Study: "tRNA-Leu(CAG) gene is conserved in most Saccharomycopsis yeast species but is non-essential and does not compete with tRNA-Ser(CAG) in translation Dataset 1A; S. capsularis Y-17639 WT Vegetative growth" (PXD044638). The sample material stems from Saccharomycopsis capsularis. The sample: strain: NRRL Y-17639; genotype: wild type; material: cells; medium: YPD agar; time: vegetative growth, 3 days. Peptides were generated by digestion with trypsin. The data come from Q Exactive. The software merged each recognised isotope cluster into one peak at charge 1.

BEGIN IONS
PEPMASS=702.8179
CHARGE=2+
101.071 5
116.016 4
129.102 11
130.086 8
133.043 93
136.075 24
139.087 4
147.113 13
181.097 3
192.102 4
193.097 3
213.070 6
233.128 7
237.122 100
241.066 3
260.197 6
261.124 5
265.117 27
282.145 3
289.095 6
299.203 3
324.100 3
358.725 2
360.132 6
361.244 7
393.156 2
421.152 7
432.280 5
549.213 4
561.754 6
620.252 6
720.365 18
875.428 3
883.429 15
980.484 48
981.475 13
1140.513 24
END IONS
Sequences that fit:
  TYC(cam)PYC(cam)QATLK [0.99]
Mods: carbamidomethylation on C3 and carbamidomethylation on C6
Molecular formula: C61H93N15O19S2
Precursor mass error: -0.1 ppm
Explained intensity: 89%
Cleavages seen: 8 of 10
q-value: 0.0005
Protein match: Dithiol glutaredoxin (DASC09_003560, A0AAV5QEL5)
Precursor neutral mass: 1403.621 Da
Fragment matches: a2 at 237.12 | immonium C(cam) at 133.04 | y8 at 980.48 | b2 at 265.12 | y9 at 1140.51 | immonium Y at 136.08 | y6 at 720.37 | y7 at 883.43 | y1 at 147.11 | y1-H2O at 129.10 | y1-NH3 at 130.09 | internal YC(cam)P at 421.15 | y3 at 361.24 | internal PY-CO at 233.13 | internal C(cam)Q at 289.10 | internal PYC(cam)QA at 620.25 | internal C(cam)QA at 360.13 | y2 at 260.20 | y9-H2O^2 at 561.75 | internal PY at 261.12 | y4 at 432.28 | immonium Q at 101.07 | internal PYC(cam)Q at 549.21 | internal YC(cam) at 324.10